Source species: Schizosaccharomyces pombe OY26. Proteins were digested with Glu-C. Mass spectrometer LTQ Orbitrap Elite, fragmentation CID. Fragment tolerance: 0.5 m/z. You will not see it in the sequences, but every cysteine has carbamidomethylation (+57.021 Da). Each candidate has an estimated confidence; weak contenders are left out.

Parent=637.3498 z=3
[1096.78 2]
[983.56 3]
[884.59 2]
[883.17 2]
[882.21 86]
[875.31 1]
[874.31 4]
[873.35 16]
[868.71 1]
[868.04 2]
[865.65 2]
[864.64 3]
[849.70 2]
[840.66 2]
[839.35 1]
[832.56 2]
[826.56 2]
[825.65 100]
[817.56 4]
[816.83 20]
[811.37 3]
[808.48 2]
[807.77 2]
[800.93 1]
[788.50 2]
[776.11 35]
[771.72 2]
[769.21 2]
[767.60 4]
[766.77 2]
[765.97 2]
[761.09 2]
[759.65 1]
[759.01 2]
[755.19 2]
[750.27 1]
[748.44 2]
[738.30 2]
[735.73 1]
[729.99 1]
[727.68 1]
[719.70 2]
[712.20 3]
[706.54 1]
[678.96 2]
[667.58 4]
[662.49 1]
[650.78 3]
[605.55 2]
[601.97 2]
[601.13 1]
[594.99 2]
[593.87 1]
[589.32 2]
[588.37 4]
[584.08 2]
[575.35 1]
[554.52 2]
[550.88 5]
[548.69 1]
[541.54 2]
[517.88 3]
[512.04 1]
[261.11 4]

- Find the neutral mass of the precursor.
  1909.028 Da, calculated as (m/z − 1.00728) × 3.

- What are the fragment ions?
  b16 2+ at 825.65; b17 2+ at 882.21; b15 2+ at 776.11; b16-H2O 2+ or b16-NH3 2+ at 816.83; b17-H2O 2+ or b17-NH3 2+ at 873.35; b6 at 667.58; y2 at 261.11; b14 2+ at 712.20; y16 2+ at 849.70; b5 at 554.52

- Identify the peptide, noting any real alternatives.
  IVNLNLPDGSVRSGQVLE
Confidence in the match: very high, 99%

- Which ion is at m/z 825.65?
  The identity of the m/z 825.65 peak is b16 2+: the first 16 residues (IVNLNLPDGSVRSGQV), charge 2+.